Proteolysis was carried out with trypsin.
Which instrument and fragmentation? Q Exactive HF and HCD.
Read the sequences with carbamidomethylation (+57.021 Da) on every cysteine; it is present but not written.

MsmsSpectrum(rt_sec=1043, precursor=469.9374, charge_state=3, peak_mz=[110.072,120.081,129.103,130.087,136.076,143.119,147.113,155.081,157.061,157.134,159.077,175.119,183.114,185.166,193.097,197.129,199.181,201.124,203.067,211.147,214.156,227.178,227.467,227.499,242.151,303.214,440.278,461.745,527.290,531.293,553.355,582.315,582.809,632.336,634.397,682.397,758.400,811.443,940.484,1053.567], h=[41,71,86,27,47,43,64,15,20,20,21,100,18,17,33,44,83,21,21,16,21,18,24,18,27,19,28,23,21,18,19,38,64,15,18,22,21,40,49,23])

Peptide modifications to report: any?
Nope.

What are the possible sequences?
LLQLEEELHKR
Estimated confidence: 0.99

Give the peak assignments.
110.07 immonium H | 175.12 y1 | 199.18 a2 | 214.16 internal LQ-28 | 227.18 b2 | 242.15 internal LQ | 303.21 y2 | 440.28 y3 | 461.75 y7-18^2 | 527.29 y8^2 | 553.36 y4 | 582.32 y9-18^2 | 582.81 y9-17^2 | 682.40 y5 | 811.44 y6 | 940.48 y7 | 1053.57 y8